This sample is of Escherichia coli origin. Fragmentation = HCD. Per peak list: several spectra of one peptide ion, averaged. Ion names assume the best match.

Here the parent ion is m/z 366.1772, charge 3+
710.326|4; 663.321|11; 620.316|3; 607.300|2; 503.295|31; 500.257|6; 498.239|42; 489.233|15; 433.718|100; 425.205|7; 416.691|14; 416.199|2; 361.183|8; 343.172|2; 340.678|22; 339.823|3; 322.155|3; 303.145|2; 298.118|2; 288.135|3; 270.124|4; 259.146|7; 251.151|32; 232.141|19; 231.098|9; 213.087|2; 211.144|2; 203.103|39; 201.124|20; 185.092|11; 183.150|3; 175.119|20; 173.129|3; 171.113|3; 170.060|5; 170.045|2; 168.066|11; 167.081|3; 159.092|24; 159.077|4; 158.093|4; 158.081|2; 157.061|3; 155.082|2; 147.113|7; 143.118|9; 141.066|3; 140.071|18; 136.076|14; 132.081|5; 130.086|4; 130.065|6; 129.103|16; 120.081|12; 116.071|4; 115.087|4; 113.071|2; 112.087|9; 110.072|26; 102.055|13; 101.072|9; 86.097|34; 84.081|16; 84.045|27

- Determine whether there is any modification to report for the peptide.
  Negative.

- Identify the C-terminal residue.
  R, arginine.

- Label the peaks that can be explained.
  immonium E-H2O at 84.045, immonium E at 102.055, immonium R-NH3 at 112.087, immonium Y at 136.076, y1-NH3 at 158.093, immonium W at 159.092, y1 at 175.119, a2 at 203.103, b2-H2O at 213.087, b2 at 231.098, y2 at 232.141, y4 2+ at 259.146, y5 2+ at 340.678, y3-H2O at 343.172, y3 at 361.183, y6-NH3 2+ at 425.205, y6 2+ at 433.718, y7-H2O 2+ at 489.233, y7 2+ at 498.239, y4-NH3 at 500.257, y5-NH3 at 663.321

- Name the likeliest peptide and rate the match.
  1. TEWYREGR (99%)

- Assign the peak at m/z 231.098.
  m/z 231.098 is assigned as b2, that is, the first 2 residues (TE), charge 1+.

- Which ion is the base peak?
  That peak, m/z 433.718, is y6 2+: the last 6 residues (WYREGR), charge 2+.